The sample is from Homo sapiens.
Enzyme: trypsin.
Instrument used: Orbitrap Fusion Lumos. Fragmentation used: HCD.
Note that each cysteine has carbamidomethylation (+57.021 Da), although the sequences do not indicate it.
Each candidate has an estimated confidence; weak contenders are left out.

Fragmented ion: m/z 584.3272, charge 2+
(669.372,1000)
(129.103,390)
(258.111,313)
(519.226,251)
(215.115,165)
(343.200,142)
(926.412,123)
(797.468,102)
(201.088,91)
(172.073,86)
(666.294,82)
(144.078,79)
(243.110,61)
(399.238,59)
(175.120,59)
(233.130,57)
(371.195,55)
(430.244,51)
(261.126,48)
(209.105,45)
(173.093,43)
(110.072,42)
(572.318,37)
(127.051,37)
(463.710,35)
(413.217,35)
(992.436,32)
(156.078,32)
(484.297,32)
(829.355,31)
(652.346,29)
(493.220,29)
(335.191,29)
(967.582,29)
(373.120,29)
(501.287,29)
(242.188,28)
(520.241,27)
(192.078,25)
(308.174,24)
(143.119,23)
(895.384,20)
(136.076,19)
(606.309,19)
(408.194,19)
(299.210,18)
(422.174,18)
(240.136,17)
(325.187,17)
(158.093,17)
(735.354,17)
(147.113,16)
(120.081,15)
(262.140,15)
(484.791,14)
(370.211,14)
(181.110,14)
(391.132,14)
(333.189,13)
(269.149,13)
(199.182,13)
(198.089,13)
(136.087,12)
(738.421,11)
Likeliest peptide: AEGLKPAAPSAR (confidence 0.99)
Formula: C50H86N16O16; Mass error: -0.8 ppm; Share of listed intensity explained: 52%; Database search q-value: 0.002; From protein: B-cell lymphoma 6 protein (BCL6, P41182); Protein positions: 278-289; Species: Homo sapiens; Specificity: one end was not made by the enzyme; Order not fixed by the main ion series: A1-E2, S10-A11
Assignments: 175.120: y1, 333.189: y3, 430.244: y4, 501.287: y5, 572.318: y6, 669.372: y7, 335.191: y7²⁺, 797.468: y8, 399.238: y8²⁺, 967.582: y10, 201.088: b2, 258.111: b3, 371.195: b4, 738.421: b8, 158.093: y1-NH3, 413.217: y4-NH3, 652.346: y7-NH3, 325.187: b7-H2O²⁺, 173.093: a2, 343.200: a4, 240.136: internal-PAA, 242.188: internal-LK, 299.210: internal-GLK